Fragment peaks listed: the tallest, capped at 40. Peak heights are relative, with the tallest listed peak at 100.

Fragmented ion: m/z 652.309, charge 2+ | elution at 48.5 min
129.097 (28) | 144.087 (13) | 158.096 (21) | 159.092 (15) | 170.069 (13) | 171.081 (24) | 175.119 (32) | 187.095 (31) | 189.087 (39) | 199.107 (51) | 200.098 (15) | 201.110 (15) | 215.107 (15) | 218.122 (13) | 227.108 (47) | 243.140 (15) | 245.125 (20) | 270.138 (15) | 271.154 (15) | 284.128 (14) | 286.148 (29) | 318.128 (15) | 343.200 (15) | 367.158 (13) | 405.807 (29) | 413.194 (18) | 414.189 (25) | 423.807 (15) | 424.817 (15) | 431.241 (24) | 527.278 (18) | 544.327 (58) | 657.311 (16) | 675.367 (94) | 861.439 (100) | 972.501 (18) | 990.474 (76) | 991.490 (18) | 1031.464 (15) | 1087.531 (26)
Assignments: imm. W 159.092 | y1 175.119 | a2 189.087 | y2-NH3 286.148 | internal-WM 318.128 | y3 431.241 | y4 544.327 | internal-PEWML 657.311 | y5 675.367 | y6 861.439 | y7 990.474 | y8 1087.531
Peptide: SEPEWMLQQR
How sure: very strong, 99%
Molecular formula: C56H86N16O18S
Share of listed intensity explained: 48%
Backbone bonds with an ion: 7 of 9
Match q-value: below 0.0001
Source protein: Predicted membrane components of an uncharacterized iron-regulated ABC-type transporter SufB (Cgl1564, Q8NQ75)
Organism: Corynebacterium glutamicum
Measured neutral mass: 1302.603 Da
Order not shown by the fragments: S1-E2

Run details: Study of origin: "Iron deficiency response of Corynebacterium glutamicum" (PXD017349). Material from Corynebacterium glutamicum ATCC 13032 was analysed. Proteolysis: trypsin. The peptides were measured on TripleTOF 6600.